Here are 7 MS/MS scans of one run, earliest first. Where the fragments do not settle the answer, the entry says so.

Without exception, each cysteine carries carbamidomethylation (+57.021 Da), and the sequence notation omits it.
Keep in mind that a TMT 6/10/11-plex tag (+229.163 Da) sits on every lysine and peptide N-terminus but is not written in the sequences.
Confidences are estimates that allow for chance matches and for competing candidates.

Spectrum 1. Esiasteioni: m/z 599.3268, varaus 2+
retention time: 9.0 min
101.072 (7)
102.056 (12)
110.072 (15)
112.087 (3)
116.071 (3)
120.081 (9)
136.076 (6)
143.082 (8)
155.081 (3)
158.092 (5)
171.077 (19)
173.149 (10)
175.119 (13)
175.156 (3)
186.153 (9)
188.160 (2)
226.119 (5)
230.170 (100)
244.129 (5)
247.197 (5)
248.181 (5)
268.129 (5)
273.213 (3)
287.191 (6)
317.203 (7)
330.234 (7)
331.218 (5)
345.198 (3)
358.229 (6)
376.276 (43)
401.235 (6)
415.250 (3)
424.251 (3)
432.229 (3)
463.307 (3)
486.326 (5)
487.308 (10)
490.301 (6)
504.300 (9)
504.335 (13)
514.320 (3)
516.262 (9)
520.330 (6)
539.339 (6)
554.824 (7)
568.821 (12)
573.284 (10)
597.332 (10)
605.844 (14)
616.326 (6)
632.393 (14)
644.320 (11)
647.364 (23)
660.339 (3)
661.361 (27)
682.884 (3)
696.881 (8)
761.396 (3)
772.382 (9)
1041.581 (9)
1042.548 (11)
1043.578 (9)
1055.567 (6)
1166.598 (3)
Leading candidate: not identified

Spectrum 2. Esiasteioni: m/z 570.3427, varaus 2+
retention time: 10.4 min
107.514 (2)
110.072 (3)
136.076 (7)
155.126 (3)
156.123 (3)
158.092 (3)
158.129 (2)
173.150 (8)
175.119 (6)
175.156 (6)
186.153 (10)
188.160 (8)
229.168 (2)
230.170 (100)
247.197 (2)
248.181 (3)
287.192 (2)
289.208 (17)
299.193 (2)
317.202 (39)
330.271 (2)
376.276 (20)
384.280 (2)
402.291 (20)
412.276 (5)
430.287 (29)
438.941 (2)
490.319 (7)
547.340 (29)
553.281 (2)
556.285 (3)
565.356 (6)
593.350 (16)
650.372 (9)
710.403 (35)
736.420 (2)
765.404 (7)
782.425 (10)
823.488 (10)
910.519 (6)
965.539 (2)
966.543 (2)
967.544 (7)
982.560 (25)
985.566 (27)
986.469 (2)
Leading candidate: no reliable match

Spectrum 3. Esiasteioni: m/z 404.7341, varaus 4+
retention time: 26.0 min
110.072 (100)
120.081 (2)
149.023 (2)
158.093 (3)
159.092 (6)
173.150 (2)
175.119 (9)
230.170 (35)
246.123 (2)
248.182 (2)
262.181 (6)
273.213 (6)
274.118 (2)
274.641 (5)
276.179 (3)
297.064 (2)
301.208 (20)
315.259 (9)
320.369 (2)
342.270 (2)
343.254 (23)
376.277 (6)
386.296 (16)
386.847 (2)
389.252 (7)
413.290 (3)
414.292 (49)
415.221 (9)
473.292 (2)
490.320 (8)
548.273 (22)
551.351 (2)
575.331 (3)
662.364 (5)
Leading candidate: no peptide assigned

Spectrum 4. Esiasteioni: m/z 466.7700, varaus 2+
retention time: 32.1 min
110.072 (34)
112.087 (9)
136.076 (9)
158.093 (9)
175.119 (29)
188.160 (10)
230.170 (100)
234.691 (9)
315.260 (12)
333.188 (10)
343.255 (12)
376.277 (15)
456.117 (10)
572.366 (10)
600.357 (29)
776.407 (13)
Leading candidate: none found

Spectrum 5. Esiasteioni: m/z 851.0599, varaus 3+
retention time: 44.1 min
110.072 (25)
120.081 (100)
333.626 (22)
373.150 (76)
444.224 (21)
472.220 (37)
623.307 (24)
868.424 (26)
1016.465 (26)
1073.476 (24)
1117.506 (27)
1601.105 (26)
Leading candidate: MFDYTDAPEGPVMPGSHSVER (weak)
Interpreted peaks: y8 = 868.424, b3 = 623.307, b7 = 1073.476, imm(H) = 110.072, imm(F) = 120.081

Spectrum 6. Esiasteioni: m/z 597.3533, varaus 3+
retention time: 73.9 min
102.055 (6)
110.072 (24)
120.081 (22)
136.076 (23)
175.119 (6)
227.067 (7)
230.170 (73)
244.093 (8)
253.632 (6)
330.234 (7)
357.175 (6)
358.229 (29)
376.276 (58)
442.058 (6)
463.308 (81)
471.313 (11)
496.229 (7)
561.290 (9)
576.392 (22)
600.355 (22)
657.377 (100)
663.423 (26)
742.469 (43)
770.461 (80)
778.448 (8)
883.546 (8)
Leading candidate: unassigned

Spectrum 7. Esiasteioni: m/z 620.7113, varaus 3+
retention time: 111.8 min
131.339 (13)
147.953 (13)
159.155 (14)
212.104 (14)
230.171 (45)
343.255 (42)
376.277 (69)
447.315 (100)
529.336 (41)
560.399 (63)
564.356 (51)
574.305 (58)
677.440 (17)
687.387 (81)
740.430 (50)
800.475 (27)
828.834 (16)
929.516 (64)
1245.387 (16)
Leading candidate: no peptide assigned

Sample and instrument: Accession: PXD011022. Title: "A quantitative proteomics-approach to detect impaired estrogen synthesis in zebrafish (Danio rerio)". The sample derives from Danio rerio. Conditions of this sample: material: testis; time: 21 days exposure. Protein cleavage by trypsin. The instrument in this experiment was Q Exactive.